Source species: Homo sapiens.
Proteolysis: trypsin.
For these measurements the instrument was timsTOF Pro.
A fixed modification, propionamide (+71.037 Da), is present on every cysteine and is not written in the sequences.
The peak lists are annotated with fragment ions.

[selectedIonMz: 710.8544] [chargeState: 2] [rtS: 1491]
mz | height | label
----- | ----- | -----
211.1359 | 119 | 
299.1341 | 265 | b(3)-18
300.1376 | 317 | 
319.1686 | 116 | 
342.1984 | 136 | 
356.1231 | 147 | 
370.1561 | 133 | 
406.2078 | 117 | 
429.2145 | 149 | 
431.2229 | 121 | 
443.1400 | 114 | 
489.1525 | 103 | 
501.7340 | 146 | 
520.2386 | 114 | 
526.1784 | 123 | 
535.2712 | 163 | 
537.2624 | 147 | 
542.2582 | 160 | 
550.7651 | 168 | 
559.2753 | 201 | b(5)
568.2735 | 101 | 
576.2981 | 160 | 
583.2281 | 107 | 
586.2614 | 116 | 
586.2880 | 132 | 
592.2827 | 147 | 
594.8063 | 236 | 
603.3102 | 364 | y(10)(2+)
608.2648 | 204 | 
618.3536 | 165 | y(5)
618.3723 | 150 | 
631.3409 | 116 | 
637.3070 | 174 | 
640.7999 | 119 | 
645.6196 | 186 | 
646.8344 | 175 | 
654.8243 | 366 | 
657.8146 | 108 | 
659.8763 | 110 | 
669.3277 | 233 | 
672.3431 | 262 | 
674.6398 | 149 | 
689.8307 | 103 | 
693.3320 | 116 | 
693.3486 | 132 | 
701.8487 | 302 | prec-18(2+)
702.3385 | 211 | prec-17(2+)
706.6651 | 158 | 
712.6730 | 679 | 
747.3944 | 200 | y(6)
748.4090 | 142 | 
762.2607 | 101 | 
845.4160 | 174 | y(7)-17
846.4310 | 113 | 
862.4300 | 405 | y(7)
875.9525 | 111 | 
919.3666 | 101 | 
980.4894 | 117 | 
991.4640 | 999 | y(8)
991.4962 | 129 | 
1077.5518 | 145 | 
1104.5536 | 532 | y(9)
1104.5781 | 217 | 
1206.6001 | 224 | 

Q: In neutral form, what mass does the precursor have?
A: 1419.694 Da, found by subtracting 1.00728 from the m/z and multiplying the difference by 2.

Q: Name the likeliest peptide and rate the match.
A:
* NTTIEDEDTKVR | near certain

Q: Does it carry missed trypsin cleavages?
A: Missed sites: 1, after K10.

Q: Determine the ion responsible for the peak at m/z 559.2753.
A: m/z: 559.2753 | Ion: b(5) | Description: the first 5 residues (NTTIE), charge 1+

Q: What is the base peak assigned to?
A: For m/z 991.4640, the assignment is y(8): the last 8 residues (EDEDTKVR), charge 1+.